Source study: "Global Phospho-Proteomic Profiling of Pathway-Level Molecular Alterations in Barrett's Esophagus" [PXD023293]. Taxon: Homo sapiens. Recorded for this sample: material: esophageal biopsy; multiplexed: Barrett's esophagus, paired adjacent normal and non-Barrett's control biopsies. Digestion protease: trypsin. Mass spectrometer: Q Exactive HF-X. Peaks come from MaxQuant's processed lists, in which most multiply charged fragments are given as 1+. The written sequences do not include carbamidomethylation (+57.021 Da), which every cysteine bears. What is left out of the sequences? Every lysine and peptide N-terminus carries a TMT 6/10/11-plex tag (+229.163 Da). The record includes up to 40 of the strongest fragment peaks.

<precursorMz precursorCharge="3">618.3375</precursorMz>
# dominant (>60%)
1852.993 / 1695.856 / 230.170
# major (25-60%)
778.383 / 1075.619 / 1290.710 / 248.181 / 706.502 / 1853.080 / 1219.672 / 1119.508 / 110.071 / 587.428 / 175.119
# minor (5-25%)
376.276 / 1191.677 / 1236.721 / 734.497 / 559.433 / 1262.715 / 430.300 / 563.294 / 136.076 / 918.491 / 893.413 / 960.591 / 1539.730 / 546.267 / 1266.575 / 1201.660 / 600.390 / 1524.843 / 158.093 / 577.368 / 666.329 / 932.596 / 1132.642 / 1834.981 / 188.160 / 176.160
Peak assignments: y1 at 175.12 | y5 at 563.29 | y8 at 778.38 | y9 at 893.41 | y11 at 1119.51 | y12 at 1266.58 | b1 at 587.43 | b2 at 734.50 | b4 at 960.59 | b5 at 1075.62 | b6 at 1132.64 | b7 at 1219.67 | b8 at 1290.71 | y1-NH3 at 158.09 | y5-NH3 at 546.27 | b7-H2O at 1201.66 | a1 at 559.43 | a2 at 706.50 | a4 at 932.60 | a7 at 1191.68 | a8 at 1262.72 | prec at 1852.99 | immonium Y at 136.08 | cleaved tag at 230.17
Top hit: KFPEDGSAPYGAR (0.99)
Elemental formula: C78[13C]8H131N19[15N]2O24; Bonds covered: 8 of 12; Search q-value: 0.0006; Species: Homo sapiens; Precursor neutral mass: 1851.991 Da